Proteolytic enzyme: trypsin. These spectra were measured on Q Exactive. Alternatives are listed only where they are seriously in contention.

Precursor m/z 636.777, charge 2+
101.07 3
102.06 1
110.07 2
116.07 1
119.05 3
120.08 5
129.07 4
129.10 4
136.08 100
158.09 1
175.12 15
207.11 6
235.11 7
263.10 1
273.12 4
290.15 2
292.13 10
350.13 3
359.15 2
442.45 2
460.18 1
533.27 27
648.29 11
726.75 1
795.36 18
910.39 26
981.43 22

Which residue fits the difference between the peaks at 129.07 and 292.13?
Observed 163.06, residue mass 163.06, matched to tyrosine (Y).

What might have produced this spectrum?
  GAYADFDSGVDR: firm

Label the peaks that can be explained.
- a2, 101.07
- imm. F, 120.08
- b2, 129.07
- imm. Y, 136.08
- y1-NH3, 158.09
- y1, 175.12
- int AY-CO, 207.11
- int AY, 235.11
- int DF, 263.10
- y2-NH3, 273.12
- y2, 290.15
- b3, 292.13
- int YAD, 350.13
- int DSGV, 359.15
- b5-H2O, 460.18
- y5, 533.27
- y6, 648.29
- y7, 795.36
- y8, 910.39
- y9, 981.43

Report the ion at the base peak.
At m/z 136.08: imm. Y, corresponding to the immonium ion of tyrosine.

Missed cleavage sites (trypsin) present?
No missed cleavages.

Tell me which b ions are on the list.
b2 and b3.

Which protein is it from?
Peptidase M16C associated domain-containing protein (HMPREF9195_02076, A0AA87TE74, Treponema medium), residues 163 to 174.